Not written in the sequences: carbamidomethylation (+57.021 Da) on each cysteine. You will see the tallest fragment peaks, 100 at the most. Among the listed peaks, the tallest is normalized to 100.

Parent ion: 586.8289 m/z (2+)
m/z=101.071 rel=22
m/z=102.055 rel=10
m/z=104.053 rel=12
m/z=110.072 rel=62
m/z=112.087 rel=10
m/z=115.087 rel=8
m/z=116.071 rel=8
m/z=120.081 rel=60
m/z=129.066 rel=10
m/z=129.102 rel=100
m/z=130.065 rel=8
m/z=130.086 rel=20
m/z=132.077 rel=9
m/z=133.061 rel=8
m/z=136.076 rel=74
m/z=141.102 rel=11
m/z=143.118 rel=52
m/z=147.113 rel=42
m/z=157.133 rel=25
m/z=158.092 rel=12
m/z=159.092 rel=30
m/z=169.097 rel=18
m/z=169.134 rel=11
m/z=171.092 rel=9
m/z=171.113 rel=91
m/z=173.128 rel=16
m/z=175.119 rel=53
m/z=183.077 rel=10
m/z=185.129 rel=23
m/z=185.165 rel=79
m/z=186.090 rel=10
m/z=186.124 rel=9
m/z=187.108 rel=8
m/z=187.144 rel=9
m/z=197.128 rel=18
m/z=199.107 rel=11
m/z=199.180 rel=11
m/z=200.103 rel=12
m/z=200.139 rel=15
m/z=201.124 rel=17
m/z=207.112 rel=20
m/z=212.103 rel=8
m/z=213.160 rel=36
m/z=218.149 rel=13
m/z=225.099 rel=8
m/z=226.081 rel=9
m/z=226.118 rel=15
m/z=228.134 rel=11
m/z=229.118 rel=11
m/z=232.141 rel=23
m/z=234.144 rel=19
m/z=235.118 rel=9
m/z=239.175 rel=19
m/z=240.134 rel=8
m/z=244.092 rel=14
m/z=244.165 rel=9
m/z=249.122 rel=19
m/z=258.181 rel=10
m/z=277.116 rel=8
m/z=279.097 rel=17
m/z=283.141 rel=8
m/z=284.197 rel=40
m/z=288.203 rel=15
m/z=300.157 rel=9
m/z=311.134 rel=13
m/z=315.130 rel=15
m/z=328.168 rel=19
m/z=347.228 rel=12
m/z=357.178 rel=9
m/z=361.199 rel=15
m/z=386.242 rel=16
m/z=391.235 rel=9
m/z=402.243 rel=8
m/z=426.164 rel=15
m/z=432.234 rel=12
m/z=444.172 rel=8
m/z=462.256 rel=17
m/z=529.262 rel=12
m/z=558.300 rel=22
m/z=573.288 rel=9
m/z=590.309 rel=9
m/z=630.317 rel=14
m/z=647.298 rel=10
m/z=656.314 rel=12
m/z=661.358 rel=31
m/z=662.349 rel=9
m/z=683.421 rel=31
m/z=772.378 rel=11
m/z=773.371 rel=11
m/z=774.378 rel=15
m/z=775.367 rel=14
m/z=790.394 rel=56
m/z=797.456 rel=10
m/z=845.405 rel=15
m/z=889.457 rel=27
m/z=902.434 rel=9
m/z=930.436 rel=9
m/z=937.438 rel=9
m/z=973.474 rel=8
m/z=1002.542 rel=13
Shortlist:
1. VALVEAQDLSK [0.99]
PTMs: none
Chemical formula: C51H89N13O18
Calculated monoisotopic mass: 1171.6449 Da
Mass error: -1.4 ppm
Matched intensity: 33%
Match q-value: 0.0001
Species: Neurospora crassa
Observed mass: 1171.643 Da
Residues the ladder does not order: V1-A2
Fragment matches: 101.071 = immonium Q, 102.055 = immonium E, 129.102 = y1-H2O, 130.086 = y1-NH3, 143.118 = a2, 147.113 = y1, 171.113 = b2, 234.144 = y2, 284.197 = b3, 300.157 = int(VEA), 315.130 = int(AQD), 347.228 = y3, 357.178 = int(QDL), 444.172 = int(EAQD), 462.256 = y4, 573.288 = y5-NH3, 590.309 = y5, 661.358 = y6, 772.378 = y7-H2O, 773.371 = y7-NH3, 790.394 = y7, 889.457 = y8, 1002.542 = y9

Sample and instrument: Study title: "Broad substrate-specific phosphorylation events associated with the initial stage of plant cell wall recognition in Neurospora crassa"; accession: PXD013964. The sample was prepared from Neurospora crassa. Recorded for this sample: strain: FGSC 2489; genotype: wild type; medium: Vogel's salts, pre-grown on 2% sucrose; treatment: glucomannodextrins; dose: 2 mM; time: 2 minute. Digested with trypsin. Acquisition was done on Q Exactive.